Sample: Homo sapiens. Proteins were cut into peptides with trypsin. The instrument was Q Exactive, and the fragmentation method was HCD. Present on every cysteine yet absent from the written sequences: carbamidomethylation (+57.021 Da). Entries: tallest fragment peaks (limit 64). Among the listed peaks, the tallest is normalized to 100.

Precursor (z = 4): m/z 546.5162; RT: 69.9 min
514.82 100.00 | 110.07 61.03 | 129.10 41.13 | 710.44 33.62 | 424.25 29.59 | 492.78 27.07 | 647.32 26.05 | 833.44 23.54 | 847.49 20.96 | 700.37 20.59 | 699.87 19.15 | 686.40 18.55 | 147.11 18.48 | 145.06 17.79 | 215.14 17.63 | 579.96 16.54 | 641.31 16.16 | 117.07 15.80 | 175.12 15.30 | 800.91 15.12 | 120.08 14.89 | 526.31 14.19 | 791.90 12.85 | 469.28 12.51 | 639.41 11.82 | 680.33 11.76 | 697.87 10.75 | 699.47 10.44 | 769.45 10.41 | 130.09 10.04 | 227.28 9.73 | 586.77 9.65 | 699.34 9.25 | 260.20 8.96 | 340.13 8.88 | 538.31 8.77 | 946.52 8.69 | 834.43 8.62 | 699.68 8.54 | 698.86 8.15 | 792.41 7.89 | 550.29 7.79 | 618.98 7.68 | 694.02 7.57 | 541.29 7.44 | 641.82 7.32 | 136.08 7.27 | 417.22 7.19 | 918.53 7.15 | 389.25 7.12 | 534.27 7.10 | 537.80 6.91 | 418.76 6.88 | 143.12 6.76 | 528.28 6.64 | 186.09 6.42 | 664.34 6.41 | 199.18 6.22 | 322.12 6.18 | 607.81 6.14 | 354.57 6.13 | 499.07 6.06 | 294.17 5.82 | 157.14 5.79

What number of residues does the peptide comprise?
19 residues in total.

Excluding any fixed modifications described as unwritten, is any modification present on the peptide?
Yes. Present: oxidation on W7.

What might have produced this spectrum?
  SGVSDHW[Oxidation]ALDDHHALHLTR, high, 85%

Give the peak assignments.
{"imm H": 110.07, "a2": 117.07, "b2": 145.06, "y1": 175.12, "LT internal": 215.14, "SDH internal": 340.13, "y3": 389.25, "y7 2+": 424.25, "y8 2+": 492.78, "y4": 526.31, "y13 3+": 534.27, "y9-H2O 2+": 541.29, "y9 2+": 550.29, "y14 3+": 579.96, "y10 2+": 607.81, "y5": 639.41, "y16 3+": 647.32, "y11 2+": 664.34, "y17 3+": 680.33, "y18 3+": 699.34, "y12 2+": 699.87, "y12 2+ 13C": 700.37, "y6": 710.44, "y13-H2O 2+": 791.90, "y13 2+": 800.91, "y7": 847.49}